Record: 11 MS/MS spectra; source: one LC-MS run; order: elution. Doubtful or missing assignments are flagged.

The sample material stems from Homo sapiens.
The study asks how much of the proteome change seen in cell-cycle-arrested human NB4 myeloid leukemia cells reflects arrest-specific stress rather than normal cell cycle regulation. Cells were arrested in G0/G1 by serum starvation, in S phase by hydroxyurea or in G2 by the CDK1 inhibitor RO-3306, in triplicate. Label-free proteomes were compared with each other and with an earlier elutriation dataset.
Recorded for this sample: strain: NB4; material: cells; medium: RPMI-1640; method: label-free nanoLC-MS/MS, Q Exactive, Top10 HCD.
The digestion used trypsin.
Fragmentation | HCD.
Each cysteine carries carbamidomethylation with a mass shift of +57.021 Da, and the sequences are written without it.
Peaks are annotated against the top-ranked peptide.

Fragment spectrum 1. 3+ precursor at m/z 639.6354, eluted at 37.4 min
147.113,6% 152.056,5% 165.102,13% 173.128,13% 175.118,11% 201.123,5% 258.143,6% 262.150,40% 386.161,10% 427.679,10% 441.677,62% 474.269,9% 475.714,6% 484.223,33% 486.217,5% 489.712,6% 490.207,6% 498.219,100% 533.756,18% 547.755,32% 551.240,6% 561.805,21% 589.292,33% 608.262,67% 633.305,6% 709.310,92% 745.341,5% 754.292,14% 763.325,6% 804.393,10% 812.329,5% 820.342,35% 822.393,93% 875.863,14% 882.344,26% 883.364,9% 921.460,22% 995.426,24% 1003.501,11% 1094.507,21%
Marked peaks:
175.118  y_1
262.150  y_2
551.240  y_5
608.262  y_6
709.310  y_7
822.393  y_8
921.460  y_9
754.292  b_6
882.344  b_7
441.677  b_7^2
995.426  b_8
498.219  b_8^2
1094.507  b_9
547.755  b_9^2
Top candidate: YNHSHDQLVLTGSSDSR as its M+1 isotope (0.90)

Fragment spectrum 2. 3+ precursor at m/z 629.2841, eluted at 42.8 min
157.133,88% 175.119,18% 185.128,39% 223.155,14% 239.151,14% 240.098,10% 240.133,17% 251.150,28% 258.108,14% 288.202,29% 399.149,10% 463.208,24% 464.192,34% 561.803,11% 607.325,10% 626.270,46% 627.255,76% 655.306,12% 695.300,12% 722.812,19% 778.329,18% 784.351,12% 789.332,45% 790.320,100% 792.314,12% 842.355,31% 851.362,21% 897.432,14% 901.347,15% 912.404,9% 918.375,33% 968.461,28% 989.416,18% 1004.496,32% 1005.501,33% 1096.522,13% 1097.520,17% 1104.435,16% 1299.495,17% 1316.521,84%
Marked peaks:
175.119  y_1
464.192  y_3
627.255  y_4
790.320  y_5
918.375  y_6
989.416  y_7
1104.435  y_8
1316.521  y_10
722.812  y_11^2
851.362  y_13^2
185.128  b_2
897.432  b_8
968.461  b_9
1096.522  b_10
901.347  y_6-17
1299.495  y_10-17
778.329  y_12-17^2
842.355  y_13-18^2
157.133  a_2
240.098  EQ-18 internal
258.108  EQ internal
399.149  PDDA internal
1097.520  b_10+i
Top candidate: ALEQKPDDAQYYCQ(+0.98)R (0.90); else ALEQKPDDAQ(+0.98)YYCQR (0.10)
The fragments leave the site open.

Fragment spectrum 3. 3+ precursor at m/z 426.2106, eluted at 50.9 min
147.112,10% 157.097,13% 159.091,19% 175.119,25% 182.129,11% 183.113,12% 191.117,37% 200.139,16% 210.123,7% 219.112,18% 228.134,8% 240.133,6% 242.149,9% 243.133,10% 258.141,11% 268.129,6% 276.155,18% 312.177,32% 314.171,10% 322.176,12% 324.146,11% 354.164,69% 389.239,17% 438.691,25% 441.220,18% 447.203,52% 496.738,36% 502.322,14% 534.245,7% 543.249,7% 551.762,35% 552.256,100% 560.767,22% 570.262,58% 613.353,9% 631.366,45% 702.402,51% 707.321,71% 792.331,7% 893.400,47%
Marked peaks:
175.119  y_1
312.177  y_2
441.220  y_3
570.262  y_4
707.321  y_5
354.164  y_5^2
893.400  y_6
447.203  y_6^2
496.738  y_7^2
560.767  y_8^2
157.097  b_1
552.256  y_4-18
438.691  y_6-17^2
268.129  b_2-17
200.139  QV-28 internal
228.134  QV internal
324.146  WH internal
159.091  imm. W
Top candidate: (+43.01)-IQVWHEEHR (0.99)

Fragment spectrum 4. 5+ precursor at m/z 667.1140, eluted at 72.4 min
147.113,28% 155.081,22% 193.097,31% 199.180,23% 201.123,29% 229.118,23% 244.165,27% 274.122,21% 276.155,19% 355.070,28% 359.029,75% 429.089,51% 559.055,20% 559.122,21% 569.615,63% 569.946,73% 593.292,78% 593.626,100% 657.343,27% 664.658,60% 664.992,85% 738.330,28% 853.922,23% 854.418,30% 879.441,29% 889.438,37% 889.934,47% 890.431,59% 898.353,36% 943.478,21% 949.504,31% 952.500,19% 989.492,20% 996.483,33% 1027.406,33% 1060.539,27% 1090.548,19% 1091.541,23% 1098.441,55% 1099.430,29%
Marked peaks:
147.113  y_1
276.155  y_2
738.330  y_6
898.353  y_7
1027.406  y_8
1098.441  y_9
853.922  b_15^2
569.615  b_15^3
889.438  b_16^2
593.292  b_16^3
996.483  b_18^2
664.658  b_18^3
569.946  b_15^3+i
593.626  b_16^3+i
664.992  b_18^3+i
854.418  b_15^2+i
889.934  b_16^2+i
890.431  b_16^2+2i
Top candidate: HIDIHPENTHILDGNAVDLQAECDAFEEK as its M+1 isotope (0.90)

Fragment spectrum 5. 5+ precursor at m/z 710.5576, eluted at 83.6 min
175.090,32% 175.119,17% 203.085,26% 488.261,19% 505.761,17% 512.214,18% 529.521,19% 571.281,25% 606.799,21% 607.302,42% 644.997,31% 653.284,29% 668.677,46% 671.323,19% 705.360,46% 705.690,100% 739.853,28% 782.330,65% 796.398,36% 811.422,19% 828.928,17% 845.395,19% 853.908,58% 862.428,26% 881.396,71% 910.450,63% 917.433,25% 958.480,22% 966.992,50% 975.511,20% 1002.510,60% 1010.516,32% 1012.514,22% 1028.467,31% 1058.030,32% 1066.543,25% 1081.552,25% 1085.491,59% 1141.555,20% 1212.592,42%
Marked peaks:
175.119  y_1
862.428  y_7
975.511  y_8
488.261  y_8^2
671.323  y_11^2
739.853  y_12^2
796.398  y_13^2
853.908  y_14^2
910.450  y_15^2
607.302  y_15^3
966.992  y_16^2
644.997  y_16^3
1002.510  y_17^2
668.677  y_17^3
1066.543  y_18^2
845.395  y_7-17
1058.030  y_18-17^2
Top candidate: (+42.01)-M(+15.99)ALIQMGSVEEAVQALIDLHNHDLGENHHLR (0.50); else (+42.01)-MALIQM(+15.99)GSVEEAVQALIDLHNHDLGENHHLR (0.40)
The fragments leave the site open.

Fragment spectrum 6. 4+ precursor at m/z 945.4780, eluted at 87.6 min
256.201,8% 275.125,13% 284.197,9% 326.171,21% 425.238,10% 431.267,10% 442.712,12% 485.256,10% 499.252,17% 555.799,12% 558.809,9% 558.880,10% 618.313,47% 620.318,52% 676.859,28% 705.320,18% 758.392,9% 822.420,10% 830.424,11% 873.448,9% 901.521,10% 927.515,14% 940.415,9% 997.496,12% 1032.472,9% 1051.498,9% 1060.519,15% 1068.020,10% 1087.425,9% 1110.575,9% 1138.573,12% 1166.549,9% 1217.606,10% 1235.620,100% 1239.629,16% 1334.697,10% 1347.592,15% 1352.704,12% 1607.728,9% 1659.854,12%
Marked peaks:
1138.573  y_10
1235.620  y_11
618.313  y_11^2
1334.697  y_12
1659.854  y_15
830.424  y_15^2
1068.020  y_20^2
275.125  b_2
485.256  b_4
442.712  b_7^2
997.496  b_8
499.252  b_8^2
1110.575  b_9
555.799  b_9^2
1239.629  b_10
620.318  b_10^2
1352.704  b_11
676.859  b_11^2
758.392  b_12^2
822.420  b_13^2
1217.606  y_11-18
1051.498  b_18-17^2
326.171  EPV internal
425.238  PVEV internal
Top candidate: HHPLHDFILELYQTGSTEPVEVPPELCHGIQGK as its M+1 isotope (0.90)

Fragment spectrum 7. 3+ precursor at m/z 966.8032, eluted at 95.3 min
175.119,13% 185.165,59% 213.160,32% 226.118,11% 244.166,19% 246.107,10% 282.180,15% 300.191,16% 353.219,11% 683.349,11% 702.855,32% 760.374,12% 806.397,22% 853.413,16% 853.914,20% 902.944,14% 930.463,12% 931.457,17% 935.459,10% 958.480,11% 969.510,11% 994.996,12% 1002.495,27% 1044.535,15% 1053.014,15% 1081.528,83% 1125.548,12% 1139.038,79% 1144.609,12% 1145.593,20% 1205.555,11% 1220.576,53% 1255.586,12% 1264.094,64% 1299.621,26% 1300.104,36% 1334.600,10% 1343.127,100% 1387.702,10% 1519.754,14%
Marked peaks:
175.119  y_1
806.397  y_6
1220.576  y_9
702.855  y_11^2
1519.754  y_12
760.374  y_12^2
853.413  y_13^2
902.944  y_14^2
1002.495  y_16^2
1053.014  y_17^2
1081.528  y_18^2
1139.038  y_19^2
1264.094  y_21^2
1299.621  y_22^2
1343.127  y_23^2
213.160  b_2
300.191  b_3
1387.702  y_11-17
1255.586  y_21-17^2
1334.600  y_23-17^2
282.180  b_3-18
353.219  b_4-18
185.165  a_2
246.107  SAS internal
853.914  y_13^2+i
Top candidate: LVSASYDGTAQVWDALREEPLCNFR as its M+1 isotope (0.90)

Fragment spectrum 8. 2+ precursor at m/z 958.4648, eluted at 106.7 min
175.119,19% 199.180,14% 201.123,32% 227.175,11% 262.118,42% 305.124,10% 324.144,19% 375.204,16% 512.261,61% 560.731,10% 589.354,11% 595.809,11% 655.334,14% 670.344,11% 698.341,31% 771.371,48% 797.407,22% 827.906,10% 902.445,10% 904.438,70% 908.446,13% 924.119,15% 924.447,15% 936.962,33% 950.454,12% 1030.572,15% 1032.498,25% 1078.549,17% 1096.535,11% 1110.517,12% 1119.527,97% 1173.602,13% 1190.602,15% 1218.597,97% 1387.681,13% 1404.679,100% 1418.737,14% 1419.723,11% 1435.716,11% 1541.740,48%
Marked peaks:
175.119  y_1
904.438  y_7
1032.498  y_8
1119.527  y_9
1218.597  y_10
1404.679  y_11
1541.740  y_12
771.371  y_12^2
827.906  y_13^2
262.118  b_2
375.204  b_3
512.261  b_4
698.341  b_5
797.407  b_6
670.344  a_5
324.144  HW internal
Top candidate: (+43.01)-AFIHWVSQPLMCEVR (0.99)

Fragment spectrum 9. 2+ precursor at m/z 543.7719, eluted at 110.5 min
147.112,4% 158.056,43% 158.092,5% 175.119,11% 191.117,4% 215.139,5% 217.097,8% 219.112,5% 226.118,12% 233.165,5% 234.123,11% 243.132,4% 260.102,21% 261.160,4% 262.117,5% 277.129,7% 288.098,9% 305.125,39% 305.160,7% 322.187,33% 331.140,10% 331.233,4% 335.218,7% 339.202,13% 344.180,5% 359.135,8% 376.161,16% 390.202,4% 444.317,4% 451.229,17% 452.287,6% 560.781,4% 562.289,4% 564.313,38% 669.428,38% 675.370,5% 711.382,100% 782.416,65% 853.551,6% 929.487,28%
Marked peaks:
175.119  y_1
322.187  y_2
451.229  y_3
564.313  y_4
711.382  y_5
782.416  y_6
929.487  y_7
158.056  b_1
305.125  b_2
376.161  b_3
158.092  y_1-17
305.160  y_2-17
288.098  b_2-17
359.135  b_3-17
277.129  a_2
191.117  FA-28 internal
215.139  LE-28 internal
219.112  FA internal
233.165  FL-28 internal
243.132  LE internal
261.160  FL internal
390.202  FLE internal
Top candidate: (+43.01)-NFAFLEFR (0.99)

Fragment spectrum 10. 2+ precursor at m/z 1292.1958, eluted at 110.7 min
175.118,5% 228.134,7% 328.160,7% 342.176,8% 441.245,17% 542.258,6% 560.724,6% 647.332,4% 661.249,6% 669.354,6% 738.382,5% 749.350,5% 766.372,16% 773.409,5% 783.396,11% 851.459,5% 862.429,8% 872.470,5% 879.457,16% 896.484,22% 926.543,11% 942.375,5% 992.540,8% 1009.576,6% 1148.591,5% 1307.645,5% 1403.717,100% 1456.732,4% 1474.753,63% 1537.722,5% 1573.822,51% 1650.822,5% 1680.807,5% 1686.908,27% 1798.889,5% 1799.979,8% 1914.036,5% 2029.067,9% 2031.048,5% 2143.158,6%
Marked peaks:
175.118  y_1
773.409  y_6
872.470  y_7
1148.591  y_9
1403.717  y_12
1474.753  y_13
1573.822  y_14
1686.908  y_15
1799.979  y_16
1914.036  y_17
2029.067  y_18
228.134  b_2
342.176  b_3
441.245  b_4
669.354  b_6
783.396  b_7
896.484  b_8
1009.576  b_9
1456.732  y_13-18
766.372  b_7-17
879.457  b_8-17
992.540  b_9-17
328.160  NNV internal
Top candidate: INNVIDNLIVAPGTFEVQIEEVR as its M+1 isotope (0.90)

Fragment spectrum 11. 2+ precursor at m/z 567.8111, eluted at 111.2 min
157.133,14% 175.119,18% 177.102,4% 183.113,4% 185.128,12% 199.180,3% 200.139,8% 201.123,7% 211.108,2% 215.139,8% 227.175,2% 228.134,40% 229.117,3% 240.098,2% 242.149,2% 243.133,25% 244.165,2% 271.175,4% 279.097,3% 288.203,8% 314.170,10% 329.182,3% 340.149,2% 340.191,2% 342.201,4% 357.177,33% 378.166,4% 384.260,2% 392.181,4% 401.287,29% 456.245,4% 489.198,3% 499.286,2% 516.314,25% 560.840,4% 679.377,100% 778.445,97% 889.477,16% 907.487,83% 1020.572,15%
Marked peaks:
175.119  y_1
288.203  y_2
401.287  y_3
516.314  y_4
679.377  y_5
340.191  y_5^2
778.445  y_6
907.487  y_7
1020.572  y_8
228.134  b_2
357.177  b_3
456.245  b_4
271.175  y_2-17
384.260  y_3-17
499.286  y_4-17
889.477  y_7-18
200.139  a_2
329.182  a_3
199.180  LI-28 internal
201.123  EV-28 internal
211.108  EV-18 internal
215.139  LE-28 internal
227.175  LI internal
229.117  EV internal
243.133  LE internal
279.097  YD internal
342.201  LEV internal
378.166  VYD internal
392.181  EVY internal
Top candidate: (+43.01)-ALEVYDLIR (0.99)